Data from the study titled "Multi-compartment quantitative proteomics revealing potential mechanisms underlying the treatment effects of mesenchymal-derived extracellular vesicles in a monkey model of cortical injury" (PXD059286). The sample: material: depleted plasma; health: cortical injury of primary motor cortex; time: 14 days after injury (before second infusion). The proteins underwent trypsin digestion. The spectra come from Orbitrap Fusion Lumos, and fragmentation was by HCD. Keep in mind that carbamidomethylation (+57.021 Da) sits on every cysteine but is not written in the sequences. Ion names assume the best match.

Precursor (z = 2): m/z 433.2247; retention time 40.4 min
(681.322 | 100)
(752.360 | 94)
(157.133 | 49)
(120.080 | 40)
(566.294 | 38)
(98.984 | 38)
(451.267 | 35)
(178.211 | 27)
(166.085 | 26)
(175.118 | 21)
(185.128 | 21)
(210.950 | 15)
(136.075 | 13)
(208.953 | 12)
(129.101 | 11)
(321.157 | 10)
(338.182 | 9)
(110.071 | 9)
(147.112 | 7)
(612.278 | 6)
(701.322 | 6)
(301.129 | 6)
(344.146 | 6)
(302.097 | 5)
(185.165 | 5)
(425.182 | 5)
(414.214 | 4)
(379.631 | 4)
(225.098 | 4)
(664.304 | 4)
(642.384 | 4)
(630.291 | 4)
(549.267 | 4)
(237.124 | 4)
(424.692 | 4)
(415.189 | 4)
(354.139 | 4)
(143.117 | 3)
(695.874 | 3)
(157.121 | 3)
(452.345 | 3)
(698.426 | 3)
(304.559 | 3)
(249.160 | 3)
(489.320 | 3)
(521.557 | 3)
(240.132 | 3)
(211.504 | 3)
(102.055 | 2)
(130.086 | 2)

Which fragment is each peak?
175.118 y1, 338.182 y2, 451.267 y3, 566.294 y4, 681.322 y5, 752.360 y6, 185.128 b2, 415.189 b4, 321.157 y2-17, 549.267 y4-17, 664.304 y5-17, 157.133 a2, 302.097 internal-ADD, 344.146 internal-DDL, 136.075 Y immonium

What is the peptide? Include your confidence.
LADDLYR - 0.99

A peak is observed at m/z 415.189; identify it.
m/z 415.189 is b4: the first 4 residues (LADD), charge 1+.

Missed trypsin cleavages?
No missed sites.

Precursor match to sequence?
Calc. m/z 433.2243, error +0.8 ppm.

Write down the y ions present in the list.
y1, y2, y3, y4, y5 and y6.